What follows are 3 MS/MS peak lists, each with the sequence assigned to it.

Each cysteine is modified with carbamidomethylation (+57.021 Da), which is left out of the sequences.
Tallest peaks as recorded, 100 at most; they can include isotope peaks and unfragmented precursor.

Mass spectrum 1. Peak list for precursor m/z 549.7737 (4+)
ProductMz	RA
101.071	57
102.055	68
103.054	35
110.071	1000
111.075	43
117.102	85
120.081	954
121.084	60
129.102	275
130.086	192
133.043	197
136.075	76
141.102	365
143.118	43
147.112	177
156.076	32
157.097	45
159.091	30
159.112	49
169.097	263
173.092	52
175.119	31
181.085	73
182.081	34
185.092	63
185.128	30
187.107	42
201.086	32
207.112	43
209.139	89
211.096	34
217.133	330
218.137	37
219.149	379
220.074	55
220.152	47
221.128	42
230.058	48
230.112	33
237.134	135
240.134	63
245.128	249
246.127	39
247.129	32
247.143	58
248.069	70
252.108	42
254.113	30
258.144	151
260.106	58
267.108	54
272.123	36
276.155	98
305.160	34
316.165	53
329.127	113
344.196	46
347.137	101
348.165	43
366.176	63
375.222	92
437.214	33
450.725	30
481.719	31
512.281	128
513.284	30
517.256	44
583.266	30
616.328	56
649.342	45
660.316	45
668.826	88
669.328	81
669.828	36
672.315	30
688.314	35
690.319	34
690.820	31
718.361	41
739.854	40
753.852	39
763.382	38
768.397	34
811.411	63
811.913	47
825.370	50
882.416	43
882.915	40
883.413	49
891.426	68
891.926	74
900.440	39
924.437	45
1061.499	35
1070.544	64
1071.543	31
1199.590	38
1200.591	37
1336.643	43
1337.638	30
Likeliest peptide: APFVCSVVHEGLHNHHVEK (99%)
Molecular formula: C97H146N30O27S
Theoretical neutral mass: 2195.0694 Da
Cleavages seen: 15 of 18
Residues the ladder does not order: A1-P2, S6-V7, G11-L12
Explained peaks:
- H immonium, 110.071
- F immonium, 120.081
- internal FV-CO, 219.149
- a_2, 141.102
- internal PF-CO, 217.133
- y_1-H2O, 129.102
- b_2, 169.097
- internal PF, 245.128
- C(cam) immonium, 133.043
- y_1-NH3, 130.086
- y_1, 147.112
- y_2-H2O, 258.144
- internal VH, 237.134
- y_4, 512.281
- internal VCS-H2O, 329.127
- internal VCS, 347.137
- y_2, 276.155
- y_3, 375.222
- internal VH-CO, 209.139
- y_11++, 668.826
- y_11++ isotope, 669.328
- y_15++ isotope, 891.926
- internal CS, 248.069
- E immonium, 102.055
- y_15++, 891.426
- y_9, 1070.544
- y_14++, 811.411
- internal VHE, 366.176
- F immonium isotope, 121.084
- internal FV, 247.143
- internal VC, 260.106
- internal CS-CO, 220.074
- internal HE, 267.108
- b_3, 316.165
- internal SV-CO, 159.112
- y_7-NH3, 883.413
- internal CS-H2O, 230.058
- internal FV-CO isotope, 220.152
- y_14++ isotope, 811.913
- internal PFV, 344.196
- y_11-NH3++, 660.316
- y_5, 649.342
- internal VHE-H2O, 348.165
- H immonium isotope, 111.075
- y_11, 1336.643
- internal SV, 187.107
- internal HN, 252.108
- y_12++, 718.361
- y_7, 900.440
- y_6, 763.382
- y_10, 1199.590
- y_10 isotope, 1200.591
- internal PF-CO isotope, 218.137
- y_11++ 2nd isotope, 669.828
- internal HEGL, 437.214
- y_9 isotope, 1071.543
- y_4 isotope, 513.284
- y_11 isotope, 1337.638
- y_7++, 450.725

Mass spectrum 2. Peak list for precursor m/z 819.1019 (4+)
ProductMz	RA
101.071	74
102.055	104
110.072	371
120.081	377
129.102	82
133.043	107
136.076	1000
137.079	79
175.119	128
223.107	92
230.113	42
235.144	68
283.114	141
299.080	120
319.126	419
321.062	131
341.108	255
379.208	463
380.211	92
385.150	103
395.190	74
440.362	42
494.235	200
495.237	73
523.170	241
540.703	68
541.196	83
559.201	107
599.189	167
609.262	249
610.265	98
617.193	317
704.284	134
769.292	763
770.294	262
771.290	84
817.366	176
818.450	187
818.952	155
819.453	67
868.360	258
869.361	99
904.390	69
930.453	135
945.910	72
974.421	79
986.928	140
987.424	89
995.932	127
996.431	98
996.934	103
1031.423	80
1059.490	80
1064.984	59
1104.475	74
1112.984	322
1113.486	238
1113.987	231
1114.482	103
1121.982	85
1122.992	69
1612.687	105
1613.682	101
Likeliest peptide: SSEERDLIESSSYEHGTTFSYVCDDGFR (90%)
Molecular formula: C138H201N37O54S
Theoretical neutral mass: 3272.3840 Da
Cleavages seen: 12 of 27
Residues the ladder does not order: S1-D6, S10-E14, H15-S20, G26-F27
Explained peaks:
- Y immonium, 136.076
- y_6, 769.292
- y_3, 379.208
- F immonium, 120.081
- H immonium, 110.072
- b_20-H2O++, 1112.984
- y_6 isotope, 770.294
- y_7, 868.360
- y_5, 609.262
- b_20-H2O++ isotope, 1113.486
- b_20-H2O++ 2nd isotope, 1113.987
- y_4, 494.235
- b_7, 817.366
- b_8, 930.453
- b_6, 704.284
- y_1, 175.119
- b_18-H2O++, 995.932
- C(cam) immonium, 133.043
- b_14, 1612.687
- E immonium, 102.055
- b_18-H2O++ 2nd isotope, 996.934
- b_20-H2O++ 3rd isotope, 1114.482
- y_6++, 385.150
- b_14 isotope, 1613.682
- y_7 isotope, 869.361
- y_5 isotope, 610.265
- b_18-H2O++ isotope, 996.431
- y_3 isotope, 380.211
- b_20++, 1121.982
- y_8, 1031.423
- b_9, 1059.490
- Y immonium isotope, 137.079
- y_4 isotope, 495.237

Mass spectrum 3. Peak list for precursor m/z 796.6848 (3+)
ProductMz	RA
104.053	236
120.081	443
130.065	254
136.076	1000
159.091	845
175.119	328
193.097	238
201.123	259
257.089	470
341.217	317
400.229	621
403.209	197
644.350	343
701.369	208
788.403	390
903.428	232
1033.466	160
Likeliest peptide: VEDQGVDYTWYEDSGPFPQR (90%)
Molecular formula: C107H146N26O37
Theoretical neutral mass: 2387.0342 Da
Cleavages seen: 6 of 19
Residues the ladder does not order: V1-E12, P16-F17, P18-Q19
Explained peaks:
- Y immonium, 136.076
- W immonium, 159.091
- y_3, 400.229
- F immonium, 120.081
- y_7, 788.403
- y_5, 644.350
- y_1, 175.119
- a_2, 201.123
- y_8, 903.428
- y_6, 701.369

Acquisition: The material is from Rattus norvegicus. Digestion: trypsin.